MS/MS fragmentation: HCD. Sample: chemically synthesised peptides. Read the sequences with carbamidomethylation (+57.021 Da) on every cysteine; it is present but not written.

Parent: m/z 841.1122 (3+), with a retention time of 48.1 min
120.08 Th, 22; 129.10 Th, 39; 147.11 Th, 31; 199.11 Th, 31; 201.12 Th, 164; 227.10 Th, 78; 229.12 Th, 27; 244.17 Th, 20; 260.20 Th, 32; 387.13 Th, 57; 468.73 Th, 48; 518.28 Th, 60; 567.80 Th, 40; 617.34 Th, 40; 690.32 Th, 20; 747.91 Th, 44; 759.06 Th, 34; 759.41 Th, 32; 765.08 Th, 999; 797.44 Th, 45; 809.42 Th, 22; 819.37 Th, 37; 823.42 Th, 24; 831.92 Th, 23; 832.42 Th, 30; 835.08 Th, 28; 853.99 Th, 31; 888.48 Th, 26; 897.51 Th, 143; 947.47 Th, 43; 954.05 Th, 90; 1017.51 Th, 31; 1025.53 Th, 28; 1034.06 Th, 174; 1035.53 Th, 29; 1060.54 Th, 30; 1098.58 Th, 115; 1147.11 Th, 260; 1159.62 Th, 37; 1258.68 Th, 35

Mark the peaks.
y1 (147.11) | y2 (260.20) | y4 (518.28) | y6 (690.32) | y7 (819.37) | y8 (947.47) | y9 (1060.54) | y10 (1159.62) | y11 (1258.68) | y13 2+ (747.91) | y14 2+ (797.44) | y15 2+ (853.99) | y16 2+ (897.51) | y17 2+ (954.05) | y18 2+ (1034.06) | y19 2+ (1098.58) | y20 2+ (1147.11) | y20 3+ (765.08) | b2 (229.12) | y1-H2O (129.10) | y18-NH3 2+ (1025.53) | a2 (201.12) | PE-CO internal (199.11) | PE internal (227.10) | PEC internal (387.13)

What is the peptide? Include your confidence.
DLPECISLVHVVVLKEGDEEIK
Confidence: 99%
Other possibilities: none found